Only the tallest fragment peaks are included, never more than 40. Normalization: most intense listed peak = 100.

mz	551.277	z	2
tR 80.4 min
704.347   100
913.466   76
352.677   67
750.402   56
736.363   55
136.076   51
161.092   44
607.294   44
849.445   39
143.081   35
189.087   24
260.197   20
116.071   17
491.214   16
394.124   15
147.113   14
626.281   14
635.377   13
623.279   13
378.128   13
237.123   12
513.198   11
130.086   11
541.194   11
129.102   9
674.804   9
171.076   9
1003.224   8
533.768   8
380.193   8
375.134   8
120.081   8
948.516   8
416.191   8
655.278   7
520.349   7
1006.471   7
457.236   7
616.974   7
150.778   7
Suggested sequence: STYDDFIIK
Confidence: 99%
Mods: none
Elemental formula: C51H76N10O17
Theoretical neutral mass: 1100.5390 Da
Matched intensity: 45%
Cleavages seen: 6 of 8
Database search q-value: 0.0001
Protein: non-specific serine/threonine protein kinase (CHLRE_05g232750v5, Q6UPR2)
Organism: Chlamydomonas reinhardtii
Fragment assignments: 120.081 (immonium F), 129.102 (y1-H2O), 130.086 (y1-NH3), 136.076 (immonium Y), 147.113 (y1), 161.092 (a2), 171.076 (b2-H2O), 189.087 (b2), 260.197 (y2), 378.128 (DDF internal), 394.124 (YDD internal), 457.236 (y7++), 491.214 (DDFI internal), 520.349 (y4), 541.194 (YDDF internal), 635.377 (y5), 750.402 (y6), 913.466 (y7)

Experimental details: Sample species: Chlamydomonas reinhardtii. The protease here was trypsin. Data were collected on Orbitrap Fusion.